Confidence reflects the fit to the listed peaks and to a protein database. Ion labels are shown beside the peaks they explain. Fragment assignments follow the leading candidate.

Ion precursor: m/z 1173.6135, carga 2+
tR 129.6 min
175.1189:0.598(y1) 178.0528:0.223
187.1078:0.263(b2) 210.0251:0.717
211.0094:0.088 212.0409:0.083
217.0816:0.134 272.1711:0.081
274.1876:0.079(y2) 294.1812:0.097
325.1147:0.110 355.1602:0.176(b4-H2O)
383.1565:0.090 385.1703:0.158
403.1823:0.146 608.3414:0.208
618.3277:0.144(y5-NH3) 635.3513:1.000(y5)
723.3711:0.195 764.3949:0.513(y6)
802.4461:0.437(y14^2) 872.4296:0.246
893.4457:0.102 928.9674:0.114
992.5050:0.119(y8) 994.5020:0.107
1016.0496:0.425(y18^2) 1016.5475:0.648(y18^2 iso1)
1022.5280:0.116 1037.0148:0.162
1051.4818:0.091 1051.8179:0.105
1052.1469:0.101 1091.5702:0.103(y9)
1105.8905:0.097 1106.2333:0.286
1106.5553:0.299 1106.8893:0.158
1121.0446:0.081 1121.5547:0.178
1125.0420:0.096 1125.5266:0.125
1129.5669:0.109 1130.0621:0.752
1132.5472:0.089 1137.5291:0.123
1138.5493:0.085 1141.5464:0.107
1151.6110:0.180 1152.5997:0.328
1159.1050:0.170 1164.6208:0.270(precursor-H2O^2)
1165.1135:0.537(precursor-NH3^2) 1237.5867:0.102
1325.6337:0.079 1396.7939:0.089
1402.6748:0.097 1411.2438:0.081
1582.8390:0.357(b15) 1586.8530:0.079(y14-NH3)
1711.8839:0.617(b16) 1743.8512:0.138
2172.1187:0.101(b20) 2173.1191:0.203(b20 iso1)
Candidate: SVEGLQEGSVLRVVEEPYTVR
Assignment confidence: 99%
Modifications: none
Calculated monoisotopic mass: 2345.2227 Da
Matched intensity: 48%
Neutral mass: 2345.212 Da
Order not fixed by the main ion series: S1-V2, G4-E7, G8-R12, V14-E15, P17-T19

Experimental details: Species in the dataset: Homo sapiens and Mus musculus. Digestion of the proteins employed trypsin. Recorded on Q Exactive.